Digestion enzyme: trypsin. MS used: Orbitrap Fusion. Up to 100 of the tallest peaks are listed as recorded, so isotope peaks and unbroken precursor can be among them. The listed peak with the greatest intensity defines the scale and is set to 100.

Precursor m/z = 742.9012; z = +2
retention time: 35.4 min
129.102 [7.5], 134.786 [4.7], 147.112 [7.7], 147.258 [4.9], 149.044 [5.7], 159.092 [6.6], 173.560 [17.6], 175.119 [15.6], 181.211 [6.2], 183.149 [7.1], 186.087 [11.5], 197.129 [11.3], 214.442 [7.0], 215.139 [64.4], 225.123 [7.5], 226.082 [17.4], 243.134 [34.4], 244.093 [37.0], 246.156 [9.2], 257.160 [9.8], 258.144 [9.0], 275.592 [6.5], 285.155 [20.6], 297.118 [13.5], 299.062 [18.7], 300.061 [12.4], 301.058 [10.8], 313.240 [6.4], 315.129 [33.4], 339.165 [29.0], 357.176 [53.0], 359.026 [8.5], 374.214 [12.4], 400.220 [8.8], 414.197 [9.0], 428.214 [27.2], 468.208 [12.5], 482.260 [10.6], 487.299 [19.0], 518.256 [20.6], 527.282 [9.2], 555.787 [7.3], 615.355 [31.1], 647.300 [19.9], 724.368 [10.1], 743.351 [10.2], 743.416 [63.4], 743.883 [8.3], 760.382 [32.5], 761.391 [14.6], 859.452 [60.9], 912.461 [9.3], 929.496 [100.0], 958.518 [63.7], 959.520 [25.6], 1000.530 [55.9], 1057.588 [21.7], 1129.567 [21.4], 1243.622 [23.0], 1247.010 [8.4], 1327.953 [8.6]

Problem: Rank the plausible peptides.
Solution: LENAVVVLENEQK
ID confidence: firm, 99%
Alternatives: -

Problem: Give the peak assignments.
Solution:
215.139  a2
958.518  y8
859.452  y7
357.176  b3
244.093  internal EN
243.134  b2
315.129  internal ENA
760.382  y6
339.165  b3-H2O
428.214  b4
959.520  y8 iso1
1057.588  y9
285.155  internal NAV
518.256  y4
647.300  y5
226.082  internal EN-H2O
761.391  y6 iso1
297.118  internal ENA-H2O
186.087  internal NA
257.160  y2-H2O
527.282  b5
258.144  y2-NH3
414.197  internal ENAV
400.220  a4
147.112  y1
225.123  b2-H2O
129.102  y1-H2O
Another precursor seems to contribute: EINEAWQQLQAR (2+, m/z 743.38): y1 175.119, y2 246.156, y3 374.214, y4 487.299, y5 615.355, y6 743.416, y7 929.496, y8 1000.530, y9 1129.567, y10 1243.622